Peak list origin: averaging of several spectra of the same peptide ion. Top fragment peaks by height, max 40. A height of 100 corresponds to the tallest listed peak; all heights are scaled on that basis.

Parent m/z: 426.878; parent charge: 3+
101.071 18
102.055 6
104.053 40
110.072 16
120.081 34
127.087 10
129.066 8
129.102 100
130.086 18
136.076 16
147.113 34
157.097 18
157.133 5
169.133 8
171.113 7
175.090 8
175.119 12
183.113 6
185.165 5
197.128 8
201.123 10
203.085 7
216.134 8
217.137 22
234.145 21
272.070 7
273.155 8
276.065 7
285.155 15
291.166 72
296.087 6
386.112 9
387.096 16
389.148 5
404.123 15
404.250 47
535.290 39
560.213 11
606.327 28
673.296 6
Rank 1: GVQC[Carbamidomethyl]DLAMIGSK
Conf.: 99%
Chemical formula: C52H91N15O18S2 | Theoretical neutral mass: 1277.6108 Da | Matched intensity: 72% | Organism: Escherichia coli | Stretches of unproven order: G1-V2, C4-D5
Ions assigned:
101.071 immonium Q
104.053 immonium M
129.102 a2
130.086 y1-NH3
147.113 y1
157.097 b2
171.113 internal-IG
175.090 internal-AM-CO
203.085 internal-AM
216.134 y2-H2O
234.145 y2
273.155 y3-H2O
276.065 internal-C[Carbamidomethyl]D
285.155 b3
291.166 y3
389.148 internal-C[Carbamidomethyl]DL
404.123 internal-QC[Carbamidomethyl]D
404.250 y4
535.290 y5
560.213 b5
606.327 y6
673.296 b6

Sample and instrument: The analysed material came from Escherichia coli. Dissociation method: HCD.